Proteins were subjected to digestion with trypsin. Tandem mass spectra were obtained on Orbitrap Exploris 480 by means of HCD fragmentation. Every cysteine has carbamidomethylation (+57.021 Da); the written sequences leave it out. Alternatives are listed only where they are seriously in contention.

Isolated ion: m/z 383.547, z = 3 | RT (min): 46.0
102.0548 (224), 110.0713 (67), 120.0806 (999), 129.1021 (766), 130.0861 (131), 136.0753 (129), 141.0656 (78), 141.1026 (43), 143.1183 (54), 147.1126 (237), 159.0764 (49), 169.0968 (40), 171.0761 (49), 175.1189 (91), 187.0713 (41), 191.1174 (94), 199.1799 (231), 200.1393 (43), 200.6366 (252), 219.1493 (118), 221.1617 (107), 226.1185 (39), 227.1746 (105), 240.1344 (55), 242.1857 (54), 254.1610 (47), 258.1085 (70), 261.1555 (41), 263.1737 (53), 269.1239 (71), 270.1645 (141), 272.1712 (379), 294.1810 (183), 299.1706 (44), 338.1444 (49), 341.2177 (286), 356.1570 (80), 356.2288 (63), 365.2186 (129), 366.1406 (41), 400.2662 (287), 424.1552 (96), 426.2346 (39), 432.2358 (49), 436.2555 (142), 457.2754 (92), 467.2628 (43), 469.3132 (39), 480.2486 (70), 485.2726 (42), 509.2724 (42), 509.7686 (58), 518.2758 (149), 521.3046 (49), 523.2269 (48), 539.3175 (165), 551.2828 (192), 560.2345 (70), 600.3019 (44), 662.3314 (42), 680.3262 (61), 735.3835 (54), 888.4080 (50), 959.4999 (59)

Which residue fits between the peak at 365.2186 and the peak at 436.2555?
The gap amounts to 71.0369; the matching residue is alanine (A) at residue mass 71.0371.

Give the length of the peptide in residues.
10 residues long.

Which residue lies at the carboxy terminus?
It is lysine (K).

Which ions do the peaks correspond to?
102.0548 = imm E, 120.0806 = imm F, 129.1021 = y1-18, 130.0861 = y1-17, 147.1126 = y1, 242.1857 = b2, 258.1085 = internal DAA, 294.1810 = y2, 356.2288 = b3, 365.2186 = y3, 436.2555 = y4, 469.3132 = b4, 485.2726 = internal KNIE, 509.2724 = y9-18^2, 509.7686 = y9-17^2, 518.2758 = y9^2, 551.2828 = y5, 680.3262 = y6

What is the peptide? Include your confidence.
IKNIEDAAFK (99%)

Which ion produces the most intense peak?
The ion observed at m/z 120.0806 is imm F. It represents the immonium ion of phenylalanine.